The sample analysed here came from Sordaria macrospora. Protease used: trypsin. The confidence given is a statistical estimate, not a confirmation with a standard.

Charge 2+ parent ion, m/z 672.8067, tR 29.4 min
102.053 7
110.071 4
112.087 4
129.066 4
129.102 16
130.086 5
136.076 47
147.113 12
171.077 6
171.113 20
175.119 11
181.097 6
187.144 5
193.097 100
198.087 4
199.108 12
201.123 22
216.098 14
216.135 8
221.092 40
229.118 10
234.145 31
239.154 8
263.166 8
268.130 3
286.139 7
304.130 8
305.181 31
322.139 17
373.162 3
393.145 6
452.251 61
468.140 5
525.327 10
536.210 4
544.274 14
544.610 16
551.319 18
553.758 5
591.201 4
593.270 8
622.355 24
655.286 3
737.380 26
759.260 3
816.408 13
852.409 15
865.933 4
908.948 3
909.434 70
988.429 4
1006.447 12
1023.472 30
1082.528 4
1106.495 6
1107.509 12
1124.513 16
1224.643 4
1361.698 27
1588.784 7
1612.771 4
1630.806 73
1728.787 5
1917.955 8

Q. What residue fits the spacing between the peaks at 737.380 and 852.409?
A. For a gap of 115.029, the match is aspartate (D), with residue mass 115.027.

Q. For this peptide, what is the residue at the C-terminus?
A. The residue is lysine (K).

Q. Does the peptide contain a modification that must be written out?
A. No, there is none to report.

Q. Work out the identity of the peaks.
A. a2 at 193.097; y9 at 909.434; y4 at 452.251; imm Y at 136.076; b2 at 221.092; y2 at 234.145; y3 at 305.181; y10 at 1023.472; y7 at 737.380; y6 at 622.355; int AV at 171.113; y5 at 551.319; b3 at 322.139; y11 at 1124.513; y1-H2O at 129.102; y8 at 852.409; int TN at 216.098; y10-NH3 at 1006.447; y1 at 147.113; b3-H2O at 304.130; y2-H2O at 216.135; int DAV at 286.139; y11-H2O++ at 553.758; y1-NH3 at 130.086; int TN-H2O at 198.087; b6-NH3 at 591.201

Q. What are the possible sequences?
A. GYTNGDDAVFASK
Chance of being right: 99%

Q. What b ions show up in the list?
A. b2 and b3.

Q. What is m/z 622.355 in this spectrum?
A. The signal at m/z 622.355 is annotated y6: the last 6 residues (AVFASK), charge 1+.